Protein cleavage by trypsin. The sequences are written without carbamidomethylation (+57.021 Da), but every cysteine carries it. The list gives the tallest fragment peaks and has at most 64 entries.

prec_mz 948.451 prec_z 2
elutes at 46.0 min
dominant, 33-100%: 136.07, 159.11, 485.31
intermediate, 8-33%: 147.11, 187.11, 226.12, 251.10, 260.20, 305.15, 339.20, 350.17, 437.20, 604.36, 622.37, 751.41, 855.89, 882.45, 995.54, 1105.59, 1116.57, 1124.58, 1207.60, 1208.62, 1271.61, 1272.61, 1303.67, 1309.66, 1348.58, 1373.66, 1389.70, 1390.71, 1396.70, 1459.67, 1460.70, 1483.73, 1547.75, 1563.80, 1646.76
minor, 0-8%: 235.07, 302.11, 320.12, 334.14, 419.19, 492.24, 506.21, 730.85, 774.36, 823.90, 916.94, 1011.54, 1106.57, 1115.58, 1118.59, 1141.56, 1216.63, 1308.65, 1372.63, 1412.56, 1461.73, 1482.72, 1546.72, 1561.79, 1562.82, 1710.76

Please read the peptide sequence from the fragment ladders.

The 2+ precursor ion, m/z 948.451, has neutral mass 1894.887 Da.

The y series is read from the C-terminus and starts from water plus a proton (19.018):
y1 147.11: +128.09 = K
y2 260.20: +113.09 = L/I
y4 485.31: +225.11 = a mass that would fit P + Q
y5 622.37: +137.06 = H
y6 751.41: +129.04 = E
y7 882.45: +131.04 = M
y8 995.54: +113.09 = L/I
y9 1124.58: +129.04 = E
y10 1271.61: +147.03 = M(+15.99)
y 1546.72: +275.11 = a mass that would fit F + Q, or M(+15.99) + Q
Gap from the last y ion to MH+: 349.17 = an unassigned stretch

b ladder as read from the N-terminus, with a proton (1.007) as the base:
b2 187.11: +186.10 = a mass that would fit S + V
b3 350.17: +163.06 = Y
b4 437.20: +87.03 = S

Across the two ladders, b 437.20 to the complement of y 1271.61: 188.09 = a mass that would fit S + T

What the steps support is (186.10 Da)YS(188.09 Da)M[+15.9949]ELMEH(225.11 Da)LK; they leave the rest open. I and L are not distinguished.

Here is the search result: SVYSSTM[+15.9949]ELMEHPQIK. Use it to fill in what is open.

The gap of 186.10 is SV, calculated 186.100.
The gap of 188.09 is ST, calculated 188.080.
The gap of 225.11 is PQ, calculated 225.111.
Calculated mass 1894.880 Da; observed 1894.887 Da.

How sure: firm
What each peak is: y1 (147.11), y2 (260.20), y4 (485.31), y5 (622.37), y6 (751.41), y7 (882.45), y8 (995.54), y9 (1124.58), y10 (1271.61), y11 (1372.63), y12 (1459.67), y13 (1546.72), b2 (187.11), b3 (350.17), b4 (437.20), y9-H2O (1106.57), y13-CH4SO (1482.72), b4-H2O (419.19), a2 (159.11), internal-PQ (226.12), internal-YS (251.10), internal-PQI (339.20), y10 isotope (1272.61)